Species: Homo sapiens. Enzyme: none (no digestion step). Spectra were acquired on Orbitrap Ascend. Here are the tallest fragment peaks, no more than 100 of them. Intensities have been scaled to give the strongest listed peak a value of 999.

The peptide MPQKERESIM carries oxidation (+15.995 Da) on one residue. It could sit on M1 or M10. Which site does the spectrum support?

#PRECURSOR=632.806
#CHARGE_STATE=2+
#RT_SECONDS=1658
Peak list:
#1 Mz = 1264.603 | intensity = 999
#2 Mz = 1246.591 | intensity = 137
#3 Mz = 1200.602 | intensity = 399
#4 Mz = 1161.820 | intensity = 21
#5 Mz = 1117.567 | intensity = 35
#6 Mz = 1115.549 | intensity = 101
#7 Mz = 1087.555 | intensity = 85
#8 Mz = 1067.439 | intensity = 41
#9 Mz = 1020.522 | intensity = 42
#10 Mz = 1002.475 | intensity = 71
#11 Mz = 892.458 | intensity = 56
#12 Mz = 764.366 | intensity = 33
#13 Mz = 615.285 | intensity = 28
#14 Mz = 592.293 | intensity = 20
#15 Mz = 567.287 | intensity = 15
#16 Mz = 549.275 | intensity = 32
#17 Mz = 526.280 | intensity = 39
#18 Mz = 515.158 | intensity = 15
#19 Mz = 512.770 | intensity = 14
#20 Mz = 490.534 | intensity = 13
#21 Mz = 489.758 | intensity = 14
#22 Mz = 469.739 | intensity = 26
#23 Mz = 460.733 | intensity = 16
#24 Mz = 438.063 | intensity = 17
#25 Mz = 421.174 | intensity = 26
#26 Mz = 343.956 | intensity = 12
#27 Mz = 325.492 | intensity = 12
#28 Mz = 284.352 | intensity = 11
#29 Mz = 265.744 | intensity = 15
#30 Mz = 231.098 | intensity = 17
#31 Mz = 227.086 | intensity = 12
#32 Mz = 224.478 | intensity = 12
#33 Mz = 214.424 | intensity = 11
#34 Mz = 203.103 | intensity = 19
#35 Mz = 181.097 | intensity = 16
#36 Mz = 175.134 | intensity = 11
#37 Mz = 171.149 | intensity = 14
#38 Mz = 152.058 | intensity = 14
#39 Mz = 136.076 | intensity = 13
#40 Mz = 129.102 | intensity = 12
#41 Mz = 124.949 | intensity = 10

M1 fits y7 at 892.458, b8 at 1002.475 and y8 at 1020.522; the alternative, M10, fails to. The modification is placed on M1, which gives M[Oxidation]PQKERESIM.

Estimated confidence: almost certain, 99%
Assigned peaks: 181.097 (b2-64), 227.086 (b2-18), 549.275 (b9-18(2+)), 764.366 (y6), 892.458 (y7), 1002.475 (b8), 1020.522 (y8), 1087.555 (a9), 1115.549 (b9), 1117.567 (y9), 1264.603 (p)